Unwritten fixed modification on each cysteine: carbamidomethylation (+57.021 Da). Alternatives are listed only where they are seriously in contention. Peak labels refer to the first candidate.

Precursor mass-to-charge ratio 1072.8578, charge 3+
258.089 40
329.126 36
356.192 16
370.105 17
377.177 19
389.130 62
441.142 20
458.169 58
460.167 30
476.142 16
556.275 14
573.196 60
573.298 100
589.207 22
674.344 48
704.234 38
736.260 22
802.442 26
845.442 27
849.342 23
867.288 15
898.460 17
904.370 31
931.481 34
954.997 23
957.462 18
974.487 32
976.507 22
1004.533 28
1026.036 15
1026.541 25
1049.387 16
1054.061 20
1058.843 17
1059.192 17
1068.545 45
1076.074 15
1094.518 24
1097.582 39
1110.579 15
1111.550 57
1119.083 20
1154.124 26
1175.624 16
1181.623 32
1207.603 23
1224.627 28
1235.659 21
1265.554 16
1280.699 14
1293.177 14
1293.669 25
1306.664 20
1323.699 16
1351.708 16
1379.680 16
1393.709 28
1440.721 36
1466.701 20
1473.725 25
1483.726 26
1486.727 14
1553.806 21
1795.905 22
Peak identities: no assignments
Peptide call: unassigned

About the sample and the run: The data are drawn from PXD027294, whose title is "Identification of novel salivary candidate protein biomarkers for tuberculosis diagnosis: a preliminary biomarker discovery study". Organism(s): Homo sapiens. The sample: material: saliva. Digestion of the proteins employed trypsin. The spectra come from Q Exactive, and fragmentation was by HCD.